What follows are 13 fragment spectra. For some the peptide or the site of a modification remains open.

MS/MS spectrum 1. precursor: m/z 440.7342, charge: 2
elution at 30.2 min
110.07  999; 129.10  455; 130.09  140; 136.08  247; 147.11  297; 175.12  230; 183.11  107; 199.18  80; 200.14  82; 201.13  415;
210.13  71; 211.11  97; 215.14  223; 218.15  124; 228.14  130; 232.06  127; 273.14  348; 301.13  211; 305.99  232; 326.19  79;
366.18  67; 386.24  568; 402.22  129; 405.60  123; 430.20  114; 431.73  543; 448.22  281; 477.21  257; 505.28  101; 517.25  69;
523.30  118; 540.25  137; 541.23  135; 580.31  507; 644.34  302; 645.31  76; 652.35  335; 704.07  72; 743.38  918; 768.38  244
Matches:
1. HYGFKTK: very low, 35%
Interpreted peaks: 110.07 (imm(H)), 431.73 (parent-18(2+)), 129.10 (y1-18), 273.14 (a2), 147.11 (y1), 136.08 (imm(Y)), 301.13 (b2), 130.09 (y1-17)

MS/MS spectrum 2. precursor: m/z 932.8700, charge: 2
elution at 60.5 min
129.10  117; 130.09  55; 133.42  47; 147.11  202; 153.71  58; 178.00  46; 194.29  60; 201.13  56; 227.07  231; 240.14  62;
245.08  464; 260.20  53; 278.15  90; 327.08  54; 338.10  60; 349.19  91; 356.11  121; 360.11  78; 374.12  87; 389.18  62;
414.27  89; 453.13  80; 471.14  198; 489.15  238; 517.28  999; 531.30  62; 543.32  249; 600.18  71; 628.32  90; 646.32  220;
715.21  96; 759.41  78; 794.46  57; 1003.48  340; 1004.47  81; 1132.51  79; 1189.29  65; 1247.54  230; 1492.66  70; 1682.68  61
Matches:
1. EDEDEDEDEIEPAAMK: high, 99%
Mass error: +2.7 ppm
Share of listed intensity explained: 76%
Interpreted peaks: 517.28 (y5), 245.08 (b2), 1003.48 (y9), 489.15 (b4), 227.07 (b2-18), 1247.54 (y11), 646.32 (y6), 147.11 (y1), 471.14 (b4-18), 356.11 (b3-18), 129.10 (y1-18), 715.21 (b6-18), 349.19 (y3), 628.32 (y6-18), 278.15 (y2), 374.12 (b3), 1132.51 (y10), 360.11 (int DED), 759.41 (y7), 600.18 (b5-18), 240.14 (int PAA), 130.09 (y1-17)

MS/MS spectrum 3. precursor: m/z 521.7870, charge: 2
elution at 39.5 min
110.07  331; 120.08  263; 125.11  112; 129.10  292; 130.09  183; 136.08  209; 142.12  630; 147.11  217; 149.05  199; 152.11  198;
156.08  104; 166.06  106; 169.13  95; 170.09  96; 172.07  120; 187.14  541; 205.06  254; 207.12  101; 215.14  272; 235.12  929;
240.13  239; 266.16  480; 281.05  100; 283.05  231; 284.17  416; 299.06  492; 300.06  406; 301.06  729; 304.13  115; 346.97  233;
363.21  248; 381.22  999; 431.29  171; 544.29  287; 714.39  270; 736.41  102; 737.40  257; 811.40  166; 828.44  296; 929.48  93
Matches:
1. LTNGIYPHK: high, 99%
Mass error: -1.2 ppm
Share of listed intensity explained: 46%
Interpreted peaks: 381.22 (y3), 187.14 (a2), 266.16 (y2-18), 284.17 (y2), 110.07 (imm(H)), 828.44 (y7), 129.10 (y1-18), 544.29 (y4), 215.14 (b2), 714.39 (y6), 363.21 (y3-18), 147.11 (y1), 136.08 (imm(Y)), 130.09 (y1-17), 811.40 (y7-17), 929.48 (y8)

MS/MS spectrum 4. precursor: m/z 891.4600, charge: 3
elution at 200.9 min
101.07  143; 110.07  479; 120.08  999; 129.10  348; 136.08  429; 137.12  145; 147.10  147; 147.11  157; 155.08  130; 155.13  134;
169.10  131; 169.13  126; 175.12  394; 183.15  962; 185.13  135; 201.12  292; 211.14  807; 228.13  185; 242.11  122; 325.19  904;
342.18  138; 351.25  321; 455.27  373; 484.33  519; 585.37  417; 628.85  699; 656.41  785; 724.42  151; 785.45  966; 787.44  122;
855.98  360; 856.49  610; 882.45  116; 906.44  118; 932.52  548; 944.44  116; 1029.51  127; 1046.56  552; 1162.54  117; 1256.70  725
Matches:
1. [Carbamyl]-TLC[Carbamidomethyl]SLPSC[Carbamidomethyl]PPFIPLNFEATPIVR: fairly high, 90%
Mass error: +3.0 ppm
Share of listed intensity explained: 71%
Interpreted peaks: 120.08 (imm(F)), 785.45 (y7), 183.15 (int LP-28), 325.19 (int PLN), 211.14 (int LP), 656.41 (y6), 1256.70 (y11), 628.85 (y11(2+)), 1046.56 (y9), 932.52 (y8), 484.33 (y4), 585.37 (y5), 175.12 (y1), 455.27 (int PPFI), 855.98 (y15(2+)), 201.12 (int SL), 228.13 (int LN), 342.18 (int PPF)

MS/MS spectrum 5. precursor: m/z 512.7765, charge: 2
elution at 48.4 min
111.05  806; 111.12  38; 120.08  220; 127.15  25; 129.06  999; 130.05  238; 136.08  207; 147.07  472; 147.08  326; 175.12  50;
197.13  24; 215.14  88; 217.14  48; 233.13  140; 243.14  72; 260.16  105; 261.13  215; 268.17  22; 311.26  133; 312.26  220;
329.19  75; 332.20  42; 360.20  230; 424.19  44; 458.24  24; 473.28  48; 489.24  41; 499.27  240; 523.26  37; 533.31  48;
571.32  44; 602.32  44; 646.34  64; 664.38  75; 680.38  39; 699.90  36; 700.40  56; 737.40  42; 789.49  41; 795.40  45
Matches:
1. MKYLQVN[Deamidated]K: very low, 30%
2. MKYLQ[Deamidated]VNK: very low, 20%
3. MKYLQVNK with an M+1 precursor: very low, 5%
4. TSKSKSGSSR: very low, 5%
Interpreted peaks (best match): 136.08 (imm(Y)), 646.34 (b5-18)

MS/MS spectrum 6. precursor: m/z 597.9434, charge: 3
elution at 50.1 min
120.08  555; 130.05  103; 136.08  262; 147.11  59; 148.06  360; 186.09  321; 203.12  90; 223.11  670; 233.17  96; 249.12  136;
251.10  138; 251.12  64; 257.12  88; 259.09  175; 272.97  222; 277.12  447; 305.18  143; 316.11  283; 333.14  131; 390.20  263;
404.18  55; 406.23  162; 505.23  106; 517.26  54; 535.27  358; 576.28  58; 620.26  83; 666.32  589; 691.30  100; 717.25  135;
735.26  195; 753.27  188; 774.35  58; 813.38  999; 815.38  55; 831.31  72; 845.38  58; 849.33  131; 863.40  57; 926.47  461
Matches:
1. SYADDNSLLFMETSAK: high, 99%
Mass error: +2.8 ppm
Share of listed intensity explained: 58%
Interpreted peaks: 813.38 (y7), 223.11 (a2), 666.32 (y6), 120.08 (imm(F)), 926.47 (y8), 535.27 (y5), 136.08 (imm(Y)), 735.26 (b7-18), 753.27 (b7), 406.23 (y4), 305.18 (y3), 251.10 (b2), 849.33 (b8-17), 147.11 (y1), 517.26 (y5-18)

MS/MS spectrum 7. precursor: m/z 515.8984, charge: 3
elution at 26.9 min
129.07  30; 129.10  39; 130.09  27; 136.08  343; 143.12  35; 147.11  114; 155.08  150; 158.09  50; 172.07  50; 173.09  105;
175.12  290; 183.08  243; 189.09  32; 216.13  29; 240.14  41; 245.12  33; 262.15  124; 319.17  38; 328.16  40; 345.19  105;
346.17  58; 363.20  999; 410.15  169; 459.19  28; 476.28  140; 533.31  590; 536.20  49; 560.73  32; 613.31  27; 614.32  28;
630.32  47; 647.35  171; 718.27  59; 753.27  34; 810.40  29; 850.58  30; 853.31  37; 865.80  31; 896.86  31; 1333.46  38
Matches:
1. [Carbamyl]-M[Oxidation]KEAGC[Carbamidomethyl]YNGITSR: high, 99%
Mass error: +1.4 ppm
Share of listed intensity explained: 69%
Interpreted peaks: 363.20 (y3), 533.31 (y5), 136.08 (imm(Y)), 175.12 (y1), 647.35 (y6), 476.28 (y4), 262.15 (y2), 345.19 (y3-18), 718.27 (b6-18), 346.17 (y3-17), 172.07 (int NG), 158.09 (y1-17), 630.32 (y6-17), 245.12 (y2-17), 189.09 (int TS), 129.07 (int AG), 810.40 (y7)

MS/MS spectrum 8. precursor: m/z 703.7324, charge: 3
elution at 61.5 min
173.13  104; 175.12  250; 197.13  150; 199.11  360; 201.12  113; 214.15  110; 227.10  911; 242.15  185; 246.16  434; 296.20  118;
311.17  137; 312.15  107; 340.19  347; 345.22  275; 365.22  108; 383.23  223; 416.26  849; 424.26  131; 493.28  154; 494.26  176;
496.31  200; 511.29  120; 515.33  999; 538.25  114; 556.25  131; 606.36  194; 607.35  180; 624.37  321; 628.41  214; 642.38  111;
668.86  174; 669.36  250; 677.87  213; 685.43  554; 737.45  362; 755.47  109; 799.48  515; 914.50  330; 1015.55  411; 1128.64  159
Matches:
1. QLSLSLLPELTDNGLVAVAR: high, 99%
Mass error: -4.1 ppm
Share of listed intensity explained: 84%
Interpreted peaks: 515.33 (y5), 227.10 (int PE), 416.26 (y4), 685.43 (y7), 799.48 (y8), 246.16 (y2), 1015.55 (y10), 737.45 (b7-18), 199.11 (int PE-28), 340.19 (int LPE), 914.50 (y9), 624.37 (b6-18), 345.22 (y3), 669.36 (y13-17(2+)), 175.12 (y1), 628.41 (y6), 677.87 (y13(2+)), 242.15 (b2), 668.86 (y13-18(2+)), 1128.64 (y11), 311.17 (b3-18), 424.26 (b4-18), 511.29 (b5-18), 201.12 (int LS), 642.38 (b6), 214.15 (a2), 755.47 (b7), 312.15 (b3-17), 173.13 (int LS-28)

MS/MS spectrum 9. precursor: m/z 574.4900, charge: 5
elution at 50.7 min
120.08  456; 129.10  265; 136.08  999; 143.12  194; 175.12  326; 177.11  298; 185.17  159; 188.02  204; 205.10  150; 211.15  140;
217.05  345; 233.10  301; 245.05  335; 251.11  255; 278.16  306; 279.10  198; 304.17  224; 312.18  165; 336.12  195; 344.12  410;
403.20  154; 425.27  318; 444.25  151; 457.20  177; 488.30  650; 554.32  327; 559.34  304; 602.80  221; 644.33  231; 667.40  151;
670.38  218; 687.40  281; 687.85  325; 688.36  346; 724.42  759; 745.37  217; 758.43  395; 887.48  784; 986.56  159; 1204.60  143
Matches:
1. PVNPSLYLIKYDGFDC[Carbamidomethyl]VYGLELHR: fairly high, 90%
Mass error: -6.3 ppm
Share of listed intensity explained: 39%
Interpreted peaks: 136.08 (imm(Y)), 887.48 (y7), 724.42 (y6), 120.08 (imm(F)), 554.32 (y4), 175.12 (y1), 425.27 (y3), 336.12 (int YDG), 312.18 (y2), 986.56 (y8), 444.25 (y7(2+)), 667.40 (y5)

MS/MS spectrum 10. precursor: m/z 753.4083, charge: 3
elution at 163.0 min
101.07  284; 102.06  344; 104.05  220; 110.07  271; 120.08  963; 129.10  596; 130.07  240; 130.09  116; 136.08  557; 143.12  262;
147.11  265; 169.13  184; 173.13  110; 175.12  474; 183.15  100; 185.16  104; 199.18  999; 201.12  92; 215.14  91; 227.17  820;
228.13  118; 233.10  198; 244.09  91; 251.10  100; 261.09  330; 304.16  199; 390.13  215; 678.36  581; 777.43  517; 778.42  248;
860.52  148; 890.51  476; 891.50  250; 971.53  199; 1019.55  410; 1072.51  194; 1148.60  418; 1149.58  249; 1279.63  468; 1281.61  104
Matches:
1. PTVQ[Deamidated]IGRLLMEELVNFIER: medium, 70%
2. PTVQIGRLLMEELVNFIER with an M+1 precursor: very low, 15%
Either deamidation, or the instrument picked a heavier isotope.
Interpreted peaks (best match): 120.08 (imm(F)), 678.36 (y5), 777.43 (y6), 890.51 (y7), 175.12 (y1), 1279.63 (y10), 1148.60 (y9), 1019.55 (y8), 102.06 (imm(E)), 104.05 (imm(M)), 390.13 (int MEE), 304.16 (y2)

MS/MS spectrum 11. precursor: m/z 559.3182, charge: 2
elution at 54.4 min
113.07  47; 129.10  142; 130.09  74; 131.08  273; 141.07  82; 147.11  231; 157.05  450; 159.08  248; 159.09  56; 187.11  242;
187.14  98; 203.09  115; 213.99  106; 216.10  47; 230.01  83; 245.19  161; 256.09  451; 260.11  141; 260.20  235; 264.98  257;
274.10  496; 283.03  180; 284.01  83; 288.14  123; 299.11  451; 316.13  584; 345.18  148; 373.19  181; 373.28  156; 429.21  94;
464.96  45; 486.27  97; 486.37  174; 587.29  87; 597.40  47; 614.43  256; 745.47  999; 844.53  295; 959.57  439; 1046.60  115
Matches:
1. ASN[Deamidated]VMQLLLK: high, 99%
Mass error: +0.5 ppm
Share of listed intensity explained: 60%
Interpreted peaks: 745.47 (y6), 274.10 (b3), 256.09 (b3-18), 959.57 (y8), 844.53 (y7), 131.08 (a2), 614.43 (y5), 159.08 (b2), 260.20 (y2), 147.11 (y1), 373.19 (int MQL), 486.37 (y4), 373.28 (y3), 129.10 (y1-18), 260.11 (int MQ), 1046.60 (y9), 486.27 (int MQLL), 141.07 (b2-18), 130.09 (y1-17), 597.40 (y5-17)

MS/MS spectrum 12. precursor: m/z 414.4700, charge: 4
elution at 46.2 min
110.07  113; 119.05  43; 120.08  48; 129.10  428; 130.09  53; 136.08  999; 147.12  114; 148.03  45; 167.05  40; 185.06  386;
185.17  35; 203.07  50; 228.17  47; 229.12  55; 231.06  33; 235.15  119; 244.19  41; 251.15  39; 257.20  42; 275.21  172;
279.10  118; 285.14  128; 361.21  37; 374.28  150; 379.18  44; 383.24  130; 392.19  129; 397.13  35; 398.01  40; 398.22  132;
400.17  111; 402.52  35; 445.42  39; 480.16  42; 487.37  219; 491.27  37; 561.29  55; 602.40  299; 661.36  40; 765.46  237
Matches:
1. DDFHIYVYDLVKK: high, 99%
Mass error: +6.4 ppm
Share of listed intensity explained: 79%
Interpreted peaks: 136.08 (imm(Y)), 129.10 (y1-18), 602.40 (y5), 765.46 (y6), 487.37 (y4), 275.21 (y2), 374.28 (y3), 398.22 (int FHI), 383.24 (y6(2+)), 392.19 (int YDL), 285.14 (int FH), 279.10 (int YD), 147.12 (y1), 110.07 (imm(H)), 400.17 (int DFH), 561.29 (int FHIY), 229.12 (int DL), 130.09 (y1-17), 203.07 (a2), 120.08 (imm(F)), 228.17 (int VK), 257.20 (y2-18), 244.19 (y4(2+)), 251.15 (int HI), 231.06 (b2)

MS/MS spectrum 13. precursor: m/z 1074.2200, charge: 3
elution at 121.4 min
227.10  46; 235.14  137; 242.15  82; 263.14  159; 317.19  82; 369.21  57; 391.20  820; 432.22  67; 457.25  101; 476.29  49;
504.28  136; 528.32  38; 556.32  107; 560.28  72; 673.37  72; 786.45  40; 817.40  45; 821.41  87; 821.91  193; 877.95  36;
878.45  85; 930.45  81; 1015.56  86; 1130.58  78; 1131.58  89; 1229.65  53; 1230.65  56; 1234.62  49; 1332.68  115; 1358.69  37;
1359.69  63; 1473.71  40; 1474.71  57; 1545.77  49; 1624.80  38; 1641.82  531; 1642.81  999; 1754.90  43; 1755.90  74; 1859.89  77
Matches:
1. C[Carbamidomethyl]FIRGSVVRYVQLPADEVDTQLLQDAAR with an M+1 precursor: low, 60%
2. C[Carbamidomethyl]FIRGSVVRYVQ[Deamidated]LPADEVDTQLLQDAAR: very low, 30%
Either deamidation, or the instrument picked a heavier isotope.
Interpreted peaks (best match): 1642.81 (y15 isotope), 391.20 (int YVQ), 1641.82 (y15), 821.91 (y15(2+) isotope), 504.28 (int YVQL), 1131.58 (y10 isotope), 821.41 (y15(2+)), 1015.56 (y9), 878.45 (y16(2+) isotope), 317.19 (y3), 1130.58 (y10), 1755.90 (y16 isotope), 560.28 (y5), 673.37 (y6), 432.22 (y4), 1359.69 (y12 isotope), 1474.71 (y13 isotope), 1230.65 (y11 isotope), 1229.65 (y11), 1754.90 (y16), 786.45 (y7), 1473.71 (y13), 1624.80 (y15-17), 1358.69 (y12), 877.95 (y16(2+))

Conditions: Biological source: Homo sapiens. Fragmentation = HCD.